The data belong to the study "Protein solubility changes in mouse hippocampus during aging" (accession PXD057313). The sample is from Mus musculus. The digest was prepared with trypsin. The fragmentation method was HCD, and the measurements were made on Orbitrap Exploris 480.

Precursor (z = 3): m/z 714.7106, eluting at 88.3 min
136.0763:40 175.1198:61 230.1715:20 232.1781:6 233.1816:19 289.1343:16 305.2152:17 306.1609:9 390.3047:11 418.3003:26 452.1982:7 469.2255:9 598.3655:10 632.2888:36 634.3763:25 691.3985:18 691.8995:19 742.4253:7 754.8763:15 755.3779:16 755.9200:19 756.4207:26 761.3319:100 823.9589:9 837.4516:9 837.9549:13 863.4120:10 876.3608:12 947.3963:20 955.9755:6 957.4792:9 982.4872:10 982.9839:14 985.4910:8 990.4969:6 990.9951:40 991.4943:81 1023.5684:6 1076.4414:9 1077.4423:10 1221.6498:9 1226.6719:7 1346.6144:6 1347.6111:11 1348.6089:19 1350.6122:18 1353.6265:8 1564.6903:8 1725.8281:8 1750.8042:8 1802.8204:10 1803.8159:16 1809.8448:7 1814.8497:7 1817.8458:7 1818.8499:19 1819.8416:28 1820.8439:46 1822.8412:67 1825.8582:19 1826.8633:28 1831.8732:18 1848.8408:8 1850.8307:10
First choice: [+304.2071]-LTDK[+304.2071]EADEYYMR
How sure: 0.99
PTMs: a TMTpro tag on the N-terminus and a TMTpro tag on K4 | Molecular formula: C82[13C]14H150N18[15N]4O30S | Calculated monoisotopic mass: 2141.0960 Da | Explained intensity: 46% | Cleavages seen: 10 of 11 | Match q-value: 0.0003 | Source protein: Protein shisa-6 (Shisa6, Q3UH99) | Residues: 342-353 | Neutral mass: 2141.110 Da
Fragment ions: immonium Y = 136.08, y1 = 175.12, y2-NH3 = 289.13, intact tag = 305.22, y2 = 306.16, a1 = 390.30, b1 = 418.30, y3-NH3 = 452.20, y3 = 469.23, b5^2 = 598.37, y4 = 632.29, b3 = 634.38, b7^2 = 691.40, b7^2 iso1 = 691.90, y9^2 = 754.88, y9^2 iso1 = 755.38, b8^2 = 755.92, b8^2 iso1 = 756.42, y5 = 761.33, b9^2 = 837.45, b9^2 iso1 = 837.95, y6 = 876.36, y7 = 947.40, y8 = 1076.44, y8 iso1 = 1077.44